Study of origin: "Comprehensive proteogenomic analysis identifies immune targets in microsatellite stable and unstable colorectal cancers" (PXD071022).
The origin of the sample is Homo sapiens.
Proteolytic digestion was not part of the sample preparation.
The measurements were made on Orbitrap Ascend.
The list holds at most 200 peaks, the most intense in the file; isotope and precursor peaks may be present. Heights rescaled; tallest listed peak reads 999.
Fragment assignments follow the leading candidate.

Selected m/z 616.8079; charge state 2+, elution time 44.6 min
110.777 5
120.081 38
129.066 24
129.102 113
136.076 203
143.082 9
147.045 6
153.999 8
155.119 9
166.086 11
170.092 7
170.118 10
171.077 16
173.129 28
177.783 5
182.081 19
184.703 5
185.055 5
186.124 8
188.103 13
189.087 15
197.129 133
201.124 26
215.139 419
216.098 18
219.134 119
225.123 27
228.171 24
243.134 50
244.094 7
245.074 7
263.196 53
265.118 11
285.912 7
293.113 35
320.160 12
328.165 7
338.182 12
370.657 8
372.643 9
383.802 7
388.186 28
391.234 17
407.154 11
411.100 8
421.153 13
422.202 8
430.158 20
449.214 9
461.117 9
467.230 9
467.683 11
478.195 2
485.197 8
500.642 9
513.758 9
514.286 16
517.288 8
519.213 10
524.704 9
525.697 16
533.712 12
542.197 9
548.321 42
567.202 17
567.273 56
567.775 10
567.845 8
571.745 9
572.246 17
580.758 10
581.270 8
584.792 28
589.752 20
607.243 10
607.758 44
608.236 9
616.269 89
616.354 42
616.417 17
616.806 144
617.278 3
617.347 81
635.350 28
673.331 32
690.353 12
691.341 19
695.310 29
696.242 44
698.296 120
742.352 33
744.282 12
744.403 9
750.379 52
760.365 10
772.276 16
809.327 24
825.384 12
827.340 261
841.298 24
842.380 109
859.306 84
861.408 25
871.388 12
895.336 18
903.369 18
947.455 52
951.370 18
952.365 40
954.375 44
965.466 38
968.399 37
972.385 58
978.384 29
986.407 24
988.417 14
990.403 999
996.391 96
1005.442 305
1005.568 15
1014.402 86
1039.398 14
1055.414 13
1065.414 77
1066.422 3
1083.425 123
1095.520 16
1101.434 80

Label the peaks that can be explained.
- imm(F), 120.081
- imm(Y), 136.076
- y1, 182.081
- b2, 228.171
- y2, 338.182
- b3, 391.234
- y3-18, 449.214
- y8(2+), 567.273
- y8(2+) iso1, 567.775
- y4, 581.270
- p(2+), 616.806
- y5, 695.310
- y6, 842.380
- y7-17, 988.417
- y7, 1005.442

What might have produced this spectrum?
VKYFNNERY 0.99

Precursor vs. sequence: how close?
Referenced to the computed m/z of 616.8066, the error is +2.2 ppm.